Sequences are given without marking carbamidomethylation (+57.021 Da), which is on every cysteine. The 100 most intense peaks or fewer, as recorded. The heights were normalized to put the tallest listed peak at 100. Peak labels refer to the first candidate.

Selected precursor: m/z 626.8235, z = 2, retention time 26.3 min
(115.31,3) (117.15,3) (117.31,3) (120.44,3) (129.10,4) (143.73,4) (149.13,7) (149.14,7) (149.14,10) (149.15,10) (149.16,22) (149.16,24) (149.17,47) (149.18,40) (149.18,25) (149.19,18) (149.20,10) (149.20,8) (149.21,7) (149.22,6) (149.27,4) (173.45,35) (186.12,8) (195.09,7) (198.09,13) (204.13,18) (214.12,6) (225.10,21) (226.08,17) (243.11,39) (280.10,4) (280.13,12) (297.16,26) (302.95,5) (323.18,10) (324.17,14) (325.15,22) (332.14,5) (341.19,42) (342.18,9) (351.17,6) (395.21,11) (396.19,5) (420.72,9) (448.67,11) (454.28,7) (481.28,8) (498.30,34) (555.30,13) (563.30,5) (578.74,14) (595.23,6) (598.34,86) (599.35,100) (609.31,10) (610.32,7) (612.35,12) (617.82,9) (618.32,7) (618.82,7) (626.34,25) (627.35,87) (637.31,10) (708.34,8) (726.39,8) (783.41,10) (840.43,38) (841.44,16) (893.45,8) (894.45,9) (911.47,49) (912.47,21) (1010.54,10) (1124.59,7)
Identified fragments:
y2 +GK	204.13
y3 +H	341.19
y4 +L	454.28
y6 +GT	612.35
y7 +N	726.39
y8 +G	783.41
y9 +G	840.43
y9 2+	420.72
y10 +A	911.47
y11 +V	1010.54
y12 +N	1124.59
b2 +QN	243.11
b3 +V	342.18
y1-H2O	129.10
y2-H2O	186.12
y3-H2O	323.18
y10-H2O	893.45
b2-H2O	225.10
b2-NH3	226.08
b3-H2O	324.17
b3-NH3	325.15
b4-H2O	395.21
b4-NH3	396.19
b10-H2O	894.45
prec-H2O 2+	617.82
prec-H2O 2+ isotope	618.32
prec-H2O 2+ 2nd isotope	618.82
y9 isotope	841.44
y10 isotope	912.47
Leading candidate: QNVAGGNGTLHGK [very strong, 99%]
PTMs: none
Elemental formula: C51H85N19O18
Mass error: +0.4 ppm
Matched intensity: 36%
Backbone bonds with an ion: 10 of 12
Taxon: Fusobacterium nucleatum

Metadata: Sample organism: Fusobacterium nucleatum subsp. nucleatum ATCC 23726. The protease here was trypsin. Run on Orbitrap Fusion, fragmented with HCD.